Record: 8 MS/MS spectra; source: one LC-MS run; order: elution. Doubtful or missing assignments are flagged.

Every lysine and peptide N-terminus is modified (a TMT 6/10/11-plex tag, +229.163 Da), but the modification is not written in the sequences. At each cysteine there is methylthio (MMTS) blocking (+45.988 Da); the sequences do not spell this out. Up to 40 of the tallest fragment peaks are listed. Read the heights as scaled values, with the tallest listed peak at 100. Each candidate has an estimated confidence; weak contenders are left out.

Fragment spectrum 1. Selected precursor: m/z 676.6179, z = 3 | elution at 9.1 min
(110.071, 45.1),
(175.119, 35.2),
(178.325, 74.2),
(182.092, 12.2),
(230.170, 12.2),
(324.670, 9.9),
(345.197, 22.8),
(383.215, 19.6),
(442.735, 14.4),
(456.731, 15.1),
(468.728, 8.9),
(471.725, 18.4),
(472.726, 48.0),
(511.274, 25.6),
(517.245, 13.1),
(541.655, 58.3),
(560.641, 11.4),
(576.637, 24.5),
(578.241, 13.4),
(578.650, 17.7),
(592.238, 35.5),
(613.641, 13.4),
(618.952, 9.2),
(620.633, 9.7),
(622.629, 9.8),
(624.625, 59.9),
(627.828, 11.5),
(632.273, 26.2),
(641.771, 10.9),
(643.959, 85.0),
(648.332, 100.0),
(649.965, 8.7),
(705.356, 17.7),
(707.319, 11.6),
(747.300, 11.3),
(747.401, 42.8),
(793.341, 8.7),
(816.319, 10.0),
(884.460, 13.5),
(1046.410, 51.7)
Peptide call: DGDDDS(ph)TEHVHQAHR
ID confidence: 85%
Could also be: DGDDDST(ph)EHVHQAHR (confidence 10%)
The peaks do not settle the modification site.
Share of listed intensity explained: 58% | Bond coverage: 10 of 14 | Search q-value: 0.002 | Protein's organism: Mus musculus | Neutral mass: 2026.832 Da
Annotated peaks (first sequence):
(110.071, 45.1) [imm H],
(175.119, 35.2) [y1],
(178.325, 74.2) [unknown],
(182.092, 12.2) [unknown],
(230.170, 12.2) [intact tag],
(324.670, 9.9) [y5++],
(345.197, 22.8) [b1],
(383.215, 19.6) [y3],
(442.735, 14.4) [y7++],
(456.731, 15.1) [unknown],
(468.728, 8.9) [unknown],
(471.725, 18.4) [unknown],
(472.726, 48.0) [unknown],
(511.274, 25.6) [y4],
(517.245, 13.1) [b3],
(541.655, 58.3) [unknown],
(560.641, 11.4) [unknown],
(576.637, 24.5) [unknown],
(578.241, 13.4) [unknown],
(578.650, 17.7) [unknown],
(592.238, 35.5) [b9-H3PO4++],
(613.641, 13.4) [unknown],
(618.952, 9.2) [unknown],
(620.633, 9.7) [unknown],
(622.629, 9.8) [unknown],
(624.625, 59.9) [unknown],
(627.828, 11.5) [unknown],
(632.273, 26.2) [b4],
(641.771, 10.9) [b10-H3PO4++],
(643.959, 85.0) [parent-H3PO4+++],
(648.332, 100.0) [y5],
(649.965, 8.7) [unknown],
(705.356, 17.7) [unknown],
(707.319, 11.6) [y12-H3PO4++],
(747.300, 11.3) [b5],
(747.401, 42.8) [y6],
(793.341, 8.7) [y14-H3PO4++],
(816.319, 10.0) [b6-H3PO4],
(884.460, 13.5) [y7],
(1046.410, 51.7) [b8-H3PO4]

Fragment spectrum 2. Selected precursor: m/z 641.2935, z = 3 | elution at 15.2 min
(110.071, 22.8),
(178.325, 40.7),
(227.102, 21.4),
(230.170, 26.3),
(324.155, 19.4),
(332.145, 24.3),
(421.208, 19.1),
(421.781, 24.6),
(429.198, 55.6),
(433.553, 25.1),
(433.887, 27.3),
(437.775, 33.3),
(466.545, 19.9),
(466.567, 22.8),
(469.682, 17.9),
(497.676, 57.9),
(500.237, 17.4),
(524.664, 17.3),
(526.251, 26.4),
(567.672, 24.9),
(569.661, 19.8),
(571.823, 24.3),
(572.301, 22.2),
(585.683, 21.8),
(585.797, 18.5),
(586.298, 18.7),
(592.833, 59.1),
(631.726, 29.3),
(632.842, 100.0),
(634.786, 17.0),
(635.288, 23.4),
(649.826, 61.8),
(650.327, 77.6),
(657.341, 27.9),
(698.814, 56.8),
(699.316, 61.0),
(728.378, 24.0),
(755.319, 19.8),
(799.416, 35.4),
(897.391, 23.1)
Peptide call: AAS(ph)SEAAPHHQPPPES
ID confidence: 60%
Could also be: AASS(ph)EAAPHHQPPPES (confidence 30%)
The peaks do not settle the modification site.
Protein's organism: Mus musculus | Neutral mass: 1920.859 Da
Annotated peaks (first sequence):
(110.071, 22.8) [imm H],
(178.325, 40.7) [unknown],
(227.102, 21.4) [unknown],
(230.170, 26.3) [intact tag],
(324.155, 19.4) [internal PPE],
(332.145, 24.3) [y3],
(421.208, 19.1) [internal PPPE],
(421.781, 24.6) [unknown],
(429.198, 55.6) [y4],
(433.553, 25.1) [unknown],
(433.887, 27.3) [unknown],
(437.775, 33.3) [unknown],
(466.545, 19.9) [unknown],
(466.567, 22.8) [unknown],
(469.682, 17.9) [unknown],
(497.676, 57.9) [unknown],
(500.237, 17.4) [internal PHHQ],
(524.664, 17.3) [unknown],
(526.251, 26.4) [y5],
(567.672, 24.9) [unknown],
(569.661, 19.8) [unknown],
(571.823, 24.3) [unknown],
(572.301, 22.2) [unknown],
(585.683, 21.8) [unknown],
(585.797, 18.5) [b10-H3PO4++],
(586.298, 18.7) [b10-H3PO4++ iso1],
(592.833, 59.1) [unknown],
(631.726, 29.3) [unknown],
(632.842, 100.0) [unknown],
(634.786, 17.0) [b10++],
(635.288, 23.4) [parent-H2O+++],
(649.826, 61.8) [b11-H3PO4++],
(650.327, 77.6) [b11-H3PO4++ iso1],
(657.341, 27.9) [b5-H3PO4],
(698.814, 56.8) [b11++],
(699.316, 61.0) [b11++ iso1],
(728.378, 24.0) [b6-H3PO4],
(755.319, 19.8) [b5],
(799.416, 35.4) [b7-H3PO4],
(897.391, 23.1) [b7]

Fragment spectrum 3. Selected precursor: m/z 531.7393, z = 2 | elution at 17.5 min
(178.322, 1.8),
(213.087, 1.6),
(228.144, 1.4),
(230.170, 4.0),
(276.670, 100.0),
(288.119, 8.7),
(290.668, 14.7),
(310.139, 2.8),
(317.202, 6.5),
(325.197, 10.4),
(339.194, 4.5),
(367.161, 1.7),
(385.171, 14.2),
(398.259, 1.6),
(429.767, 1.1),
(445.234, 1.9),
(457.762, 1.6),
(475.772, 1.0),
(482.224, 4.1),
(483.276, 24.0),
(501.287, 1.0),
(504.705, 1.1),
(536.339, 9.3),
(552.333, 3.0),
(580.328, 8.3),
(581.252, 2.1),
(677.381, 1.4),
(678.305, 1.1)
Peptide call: SPS(ph)PPPDG
ID confidence: 95%
Share of listed intensity explained: 34% | Bond coverage: 4 of 7 | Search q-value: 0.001 | Protein's organism: Mus musculus | Neutral mass: 1061.464 Da
Annotated peaks:
(178.322, 1.8) [unknown],
(213.087, 1.6) [unknown],
(228.144, 1.4) [unknown],
(230.170, 4.0) [intact tag],
(276.670, 100.0) [unknown],
(288.119, 8.7) [y3],
(290.668, 14.7) [unknown],
(310.139, 2.8) [internal PPD],
(317.202, 6.5) [b1],
(325.197, 10.4) [unknown],
(339.194, 4.5) [unknown],
(367.161, 1.7) [y4-H2O],
(385.171, 14.2) [y4],
(398.259, 1.6) [unknown],
(429.767, 1.1) [unknown],
(445.234, 1.9) [unknown],
(457.762, 1.6) [unknown],
(475.772, 1.0) [unknown],
(482.224, 4.1) [y5],
(483.276, 24.0) [b3-H3PO4],
(501.287, 1.0) [unknown],
(504.705, 1.1) [unknown],
(536.339, 9.3) [unknown],
(552.333, 3.0) [unknown],
(580.328, 8.3) [b4-H3PO4],
(581.252, 2.1) [b3],
(677.381, 1.4) [b5-H3PO4],
(678.305, 1.1) [b4]

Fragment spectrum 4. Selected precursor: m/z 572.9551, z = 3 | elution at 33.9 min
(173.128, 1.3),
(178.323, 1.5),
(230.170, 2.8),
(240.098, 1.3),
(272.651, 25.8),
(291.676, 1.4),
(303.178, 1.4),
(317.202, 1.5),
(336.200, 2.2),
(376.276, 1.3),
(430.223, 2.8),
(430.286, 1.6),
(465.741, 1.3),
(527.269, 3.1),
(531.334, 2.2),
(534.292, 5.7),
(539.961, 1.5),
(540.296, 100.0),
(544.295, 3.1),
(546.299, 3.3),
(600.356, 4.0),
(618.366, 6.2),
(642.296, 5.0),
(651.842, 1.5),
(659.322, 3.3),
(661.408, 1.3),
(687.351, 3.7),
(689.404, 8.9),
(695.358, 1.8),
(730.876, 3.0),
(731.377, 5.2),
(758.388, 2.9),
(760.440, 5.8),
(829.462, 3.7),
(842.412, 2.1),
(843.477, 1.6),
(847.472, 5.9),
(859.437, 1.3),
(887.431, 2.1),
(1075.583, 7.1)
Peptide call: SLTSAASIDGS(ph)RSR
ID confidence: 55%
Could also be: SLTSAASIDGSRS(ph)R (confidence 45%)
The peaks do not settle the modification site.
Protein's organism: Mus musculus | Neutral mass: 1715.843 Da
Annotated peaks (first sequence):
(173.128, 1.3) [unknown],
(178.323, 1.5) [unknown],
(230.170, 2.8) [intact tag],
(240.098, 1.3) [unknown],
(272.651, 25.8) [y5-H3PO4++],
(291.676, 1.4) [unknown],
(303.178, 1.4) [unknown],
(317.202, 1.5) [b1],
(336.200, 2.2) [unknown],
(376.276, 1.3) [unknown],
(430.223, 2.8) [y8-H3PO4++],
(430.286, 1.6) [b2],
(465.741, 1.3) [y9-H3PO4++],
(527.269, 3.1) [unknown],
(531.334, 2.2) [b3],
(534.292, 5.7) [unknown],
(539.961, 1.5) [unknown],
(540.296, 100.0) [parent-H3PO4+++],
(544.295, 3.1) [y5-H3PO4],
(546.299, 3.3) [unknown],
(600.356, 4.0) [b4-H2O],
(618.366, 6.2) [b4],
(642.296, 5.0) [unknown],
(651.842, 1.5) [y13-H3PO4++],
(659.322, 3.3) [y6-H3PO4],
(661.408, 1.3) [a5],
(687.351, 3.7) [unknown],
(689.404, 8.9) [b5],
(695.358, 1.8) [unknown],
(730.876, 3.0) [unknown],
(731.377, 5.2) [unknown],
(758.388, 2.9) [unknown],
(760.440, 5.8) [b6],
(829.462, 3.7) [b7-H2O],
(842.412, 2.1) [unknown],
(843.477, 1.6) [unknown],
(847.472, 5.9) [b7],
(859.437, 1.3) [y8-H3PO4],
(887.431, 2.1) [unknown],
(1075.583, 7.1) [b9]

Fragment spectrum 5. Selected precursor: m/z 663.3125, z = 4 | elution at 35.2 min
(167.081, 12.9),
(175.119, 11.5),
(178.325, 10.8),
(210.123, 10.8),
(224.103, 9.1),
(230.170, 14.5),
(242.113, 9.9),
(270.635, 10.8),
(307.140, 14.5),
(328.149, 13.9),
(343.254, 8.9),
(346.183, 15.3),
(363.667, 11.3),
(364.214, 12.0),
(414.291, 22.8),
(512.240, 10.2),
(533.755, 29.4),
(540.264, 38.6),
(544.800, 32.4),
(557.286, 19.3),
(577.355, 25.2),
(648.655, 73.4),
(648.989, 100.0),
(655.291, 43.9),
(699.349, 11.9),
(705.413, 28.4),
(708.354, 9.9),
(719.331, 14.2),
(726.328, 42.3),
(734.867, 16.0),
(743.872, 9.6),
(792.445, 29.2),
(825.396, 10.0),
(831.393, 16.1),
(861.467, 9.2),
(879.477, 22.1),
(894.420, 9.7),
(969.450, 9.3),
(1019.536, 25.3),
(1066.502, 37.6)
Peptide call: IAYQSSAS(ph)PPDSAPGSVAN(deam)GHGGGR
ID confidence: 90%
Share of listed intensity explained: 57% | Bond coverage: 14 of 24 | Protein's organism: Mus musculus | Neutral mass: 2649.221 Da
Annotated peaks:
(167.081, 12.9) [unknown],
(175.119, 11.5) [y1],
(178.325, 10.8) [unknown],
(210.123, 10.8) [unknown],
(224.103, 9.1) [internal PGS-H2O],
(230.170, 14.5) [intact tag],
(242.113, 9.9) [internal PGS],
(270.635, 10.8) [y6++],
(307.140, 14.5) [unknown],
(328.149, 13.9) [y7++],
(343.254, 8.9) [b1],
(346.183, 15.3) [y4],
(363.667, 11.3) [y8++],
(364.214, 12.0) [unknown],
(414.291, 22.8) [b2],
(512.240, 10.2) [unknown],
(533.755, 29.4) [y12++],
(540.264, 38.6) [y6],
(544.800, 32.4) [unknown],
(557.286, 19.3) [unknown],
(577.355, 25.2) [b3],
(648.655, 73.4) [unknown],
(648.989, 100.0) [unknown],
(655.291, 43.9) [y7],
(699.349, 11.9) [unknown],
(705.413, 28.4) [b4],
(708.354, 9.9) [unknown],
(719.331, 14.2) [unknown],
(726.328, 42.3) [y8],
(734.867, 16.0) [unknown],
(743.872, 9.6) [unknown],
(792.445, 29.2) [b5],
(825.396, 10.0) [y9],
(831.393, 16.1) [unknown],
(861.467, 9.2) [b6-H2O],
(879.477, 22.1) [b6],
(894.420, 9.7) [y10-H2O],
(969.450, 9.3) [y11],
(1019.536, 25.3) [b8-H3PO4],
(1066.502, 37.6) [y12]

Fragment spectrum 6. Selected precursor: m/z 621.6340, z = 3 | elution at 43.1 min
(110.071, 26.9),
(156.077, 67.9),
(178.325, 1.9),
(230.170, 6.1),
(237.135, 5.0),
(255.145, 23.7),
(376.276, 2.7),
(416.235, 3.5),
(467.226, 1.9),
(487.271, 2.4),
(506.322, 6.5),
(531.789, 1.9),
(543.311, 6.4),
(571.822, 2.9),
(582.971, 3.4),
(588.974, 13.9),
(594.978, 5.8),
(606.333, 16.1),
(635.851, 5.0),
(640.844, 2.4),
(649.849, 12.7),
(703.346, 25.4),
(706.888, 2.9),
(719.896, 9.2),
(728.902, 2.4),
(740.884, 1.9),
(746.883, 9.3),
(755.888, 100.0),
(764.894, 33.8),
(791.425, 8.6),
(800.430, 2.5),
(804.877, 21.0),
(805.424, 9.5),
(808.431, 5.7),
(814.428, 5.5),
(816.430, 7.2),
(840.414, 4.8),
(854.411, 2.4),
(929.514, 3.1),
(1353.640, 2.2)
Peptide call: GEATDLLRGS(ph)SPDVH
ID confidence: 65%
Could also be: GEATDLLRGSS(ph)PDVH (confidence 35%)
The peaks do not settle the modification site.
Protein's organism: Mus musculus | Neutral mass: 1861.880 Da
Annotated peaks (first sequence):
(110.071, 26.9) [imm H],
(156.077, 67.9) [y1],
(178.325, 1.9) [unknown],
(230.170, 6.1) [intact tag],
(237.135, 5.0) [y2-H2O],
(255.145, 23.7) [y2],
(376.276, 2.7) [unknown],
(416.235, 3.5) [b2],
(467.226, 1.9) [y4],
(487.271, 2.4) [b3],
(506.322, 6.5) [unknown],
(531.789, 1.9) [y10-H3PO4++],
(543.311, 6.4) [b8++],
(571.822, 2.9) [b9++],
(582.971, 3.4) [unknown],
(588.974, 13.9) [parent-H3PO4+++],
(594.978, 5.8) [unknown],
(606.333, 16.1) [b10-H3PO4++],
(635.851, 5.0) [unknown],
(640.844, 2.4) [unknown],
(649.849, 12.7) [b11-H3PO4++],
(703.346, 25.4) [b5],
(706.888, 2.9) [unknown],
(719.896, 9.2) [unknown],
(728.902, 2.4) [unknown],
(740.884, 1.9) [unknown],
(746.883, 9.3) [unknown],
(755.888, 100.0) [b13-H3PO4++],
(764.894, 33.8) [unknown],
(791.425, 8.6) [unknown],
(800.430, 2.5) [unknown],
(804.877, 21.0) [b13++],
(805.424, 9.5) [b14-H3PO4++],
(808.431, 5.7) [unknown],
(814.428, 5.5) [unknown],
(816.430, 7.2) [b6],
(840.414, 4.8) [unknown],
(854.411, 2.4) [b14++],
(929.514, 3.1) [b7],
(1353.640, 2.2) [unknown]

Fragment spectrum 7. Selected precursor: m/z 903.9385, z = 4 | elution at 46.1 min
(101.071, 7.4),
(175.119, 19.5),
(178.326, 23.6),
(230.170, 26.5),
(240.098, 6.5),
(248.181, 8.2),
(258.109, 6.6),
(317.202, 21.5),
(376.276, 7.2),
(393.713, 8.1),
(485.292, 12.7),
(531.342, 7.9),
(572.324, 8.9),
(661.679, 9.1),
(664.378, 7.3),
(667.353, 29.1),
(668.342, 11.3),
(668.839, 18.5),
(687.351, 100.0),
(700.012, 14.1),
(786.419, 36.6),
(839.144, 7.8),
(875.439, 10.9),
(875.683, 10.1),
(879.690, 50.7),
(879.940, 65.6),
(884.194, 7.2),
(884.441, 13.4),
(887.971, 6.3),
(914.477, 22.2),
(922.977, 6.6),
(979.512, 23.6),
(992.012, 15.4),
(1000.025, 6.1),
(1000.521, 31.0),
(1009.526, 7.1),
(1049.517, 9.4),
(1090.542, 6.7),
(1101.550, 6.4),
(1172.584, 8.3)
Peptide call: SPASDVQQETGADPEVRLS(ph)PAEEAHQ(deam)RLER
ID confidence: 45%
Could also be: SPASDVQQETGADPEVRLS(ph)PAEEAHQRLER as its M+1 isotope (confidence 40%); something else (confidence 15%)
The 1 Da shift has two readings: isotope or deamidation.
Protein's organism: Mus musculus | Neutral mass: 3611.725 Da
Annotated peaks (first sequence):
(101.071, 7.4) [imm Q],
(175.119, 19.5) [y1],
(178.326, 23.6) [unknown],
(230.170, 26.5) [intact tag],
(240.098, 6.5) [internal QE-H2O],
(248.181, 8.2) [unknown],
(258.109, 6.6) [internal QE],
(317.202, 21.5) [b1],
(376.276, 7.2) [unknown],
(393.713, 8.1) [unknown],
(485.292, 12.7) [b3],
(531.342, 7.9) [unknown],
(572.324, 8.9) [b4],
(661.679, 9.1) [unknown],
(664.378, 7.3) [unknown],
(667.353, 29.1) [unknown],
(668.342, 11.3) [unknown],
(668.839, 18.5) [y11++],
(687.351, 100.0) [b5],
(700.012, 14.1) [y17+++],
(786.419, 36.6) [b6],
(839.144, 7.8) [unknown],
(875.439, 10.9) [unknown],
(875.683, 10.1) [unknown],
(879.690, 50.7) [unknown],
(879.940, 65.6) [unknown],
(884.194, 7.2) [unknown],
(884.441, 13.4) [unknown],
(887.971, 6.3) [unknown],
(914.477, 22.2) [b7],
(922.977, 6.6) [unknown],
(979.512, 23.6) [unknown],
(992.012, 15.4) [unknown],
(1000.025, 6.1) [unknown],
(1000.521, 31.0) [y17-H3PO4++],
(1009.526, 7.1) [unknown],
(1049.517, 9.4) [y17++],
(1090.542, 6.7) [unknown],
(1101.550, 6.4) [unknown],
(1172.584, 8.3) [y21-H3PO4++]

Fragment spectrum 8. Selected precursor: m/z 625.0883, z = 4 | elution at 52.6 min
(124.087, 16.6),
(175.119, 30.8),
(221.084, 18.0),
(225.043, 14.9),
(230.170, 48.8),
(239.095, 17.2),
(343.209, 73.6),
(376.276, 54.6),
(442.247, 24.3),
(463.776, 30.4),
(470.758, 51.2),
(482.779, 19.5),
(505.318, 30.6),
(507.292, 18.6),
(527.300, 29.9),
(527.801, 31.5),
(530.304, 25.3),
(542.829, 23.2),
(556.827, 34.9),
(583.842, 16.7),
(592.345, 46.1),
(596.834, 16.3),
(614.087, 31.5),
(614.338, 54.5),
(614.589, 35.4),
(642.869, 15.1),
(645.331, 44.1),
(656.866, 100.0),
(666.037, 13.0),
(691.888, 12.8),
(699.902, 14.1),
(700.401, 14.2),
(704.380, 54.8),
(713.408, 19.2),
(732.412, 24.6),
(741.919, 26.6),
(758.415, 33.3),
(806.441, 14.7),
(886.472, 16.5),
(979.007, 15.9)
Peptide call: KH(ox)ADSVAELGEQIDNLQR
ID confidence: 70%
Could also be: something else (confidence 30%)
Neutral mass: 2496.324 Da
Annotated peaks:
(124.087, 16.6) [unknown],
(175.119, 30.8) [y1],
(221.084, 18.0) [unknown],
(225.043, 14.9) [unknown],
(230.170, 48.8) [intact tag],
(239.095, 17.2) [unknown],
(343.209, 73.6) [unknown],
(376.276, 54.6) [unknown],
(442.247, 24.3) [unknown],
(463.776, 30.4) [b4++],
(470.758, 51.2) [unknown],
(482.779, 19.5) [unknown],
(505.318, 30.6) [unknown],
(507.292, 18.6) [b5++],
(527.300, 29.9) [unknown],
(527.801, 31.5) [unknown],
(530.304, 25.3) [y4],
(542.829, 23.2) [unknown],
(556.827, 34.9) [b6++],
(583.842, 16.7) [unknown],
(592.345, 46.1) [b7++],
(596.834, 16.3) [unknown],
(614.087, 31.5) [unknown],
(614.338, 54.5) [unknown],
(614.589, 35.4) [unknown],
(642.869, 15.1) [unknown],
(645.331, 44.1) [y5],
(656.866, 100.0) [b8++],
(666.037, 13.0) [unknown],
(691.888, 12.8) [unknown],
(699.902, 14.1) [unknown],
(700.401, 14.2) [unknown],
(704.380, 54.8) [unknown],
(713.408, 19.2) [b9++],
(732.412, 24.6) [unknown],
(741.919, 26.6) [b10++],
(758.415, 33.3) [y6],
(806.441, 14.7) [b11++],
(886.472, 16.5) [y7],
(979.007, 15.9) [unknown]

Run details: Sample species: Mus musculus. Experimental condition: strain: C57BL/6J; material: quadriceps muscle; extract: TiO2 phosphopeptide enrichment (acetyl-lysine flow-through); sex: male; mixed groups: young, aged, aged + Corylin, pooled reference. Digestion enzyme: trypsin. Data were collected on Orbitrap Fusion Lumos.